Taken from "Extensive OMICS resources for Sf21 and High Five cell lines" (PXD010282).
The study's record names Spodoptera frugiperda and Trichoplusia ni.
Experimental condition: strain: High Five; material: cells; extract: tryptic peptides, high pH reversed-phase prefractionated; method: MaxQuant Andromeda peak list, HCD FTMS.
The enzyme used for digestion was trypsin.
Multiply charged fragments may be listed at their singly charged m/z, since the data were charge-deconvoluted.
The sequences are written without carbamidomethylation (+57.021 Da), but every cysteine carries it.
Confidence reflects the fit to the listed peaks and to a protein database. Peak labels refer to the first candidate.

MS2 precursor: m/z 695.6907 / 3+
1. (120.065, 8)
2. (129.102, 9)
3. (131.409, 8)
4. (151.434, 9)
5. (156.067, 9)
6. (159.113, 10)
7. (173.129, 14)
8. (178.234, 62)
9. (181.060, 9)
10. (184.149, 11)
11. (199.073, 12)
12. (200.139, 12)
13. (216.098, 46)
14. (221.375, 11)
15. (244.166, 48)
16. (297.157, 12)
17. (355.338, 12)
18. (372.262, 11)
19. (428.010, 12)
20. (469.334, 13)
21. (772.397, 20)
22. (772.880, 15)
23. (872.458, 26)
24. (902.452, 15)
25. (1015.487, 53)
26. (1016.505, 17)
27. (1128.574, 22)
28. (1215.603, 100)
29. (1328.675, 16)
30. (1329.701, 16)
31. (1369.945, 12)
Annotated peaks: 1215.603 [y11] | 1015.487 [y9] | 244.166 [y2] | 216.098 [int(SQ)] | 1128.574 [y10] | 772.397 [y14(2+)] | 1328.675 [y12] | 297.157 [b3-18] | 200.139 [int(AK)] | 372.262 [y3] | 159.113 [a2] | 129.102 [y1-18]
Best match: VSQNISQISLNNNDDAKPK
Estimated probability: 0.90
Alternative assignments: -
Formula: C86H145N27O33
Matched intensity: 55%
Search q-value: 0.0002
Source protein: Uncharacterized protein LOC113499916 (LOC113499916, A0A7E5W740)
Location: 345-363
Order taken from the database: V1-I5, S6-Q7, N11-A16, P18-K19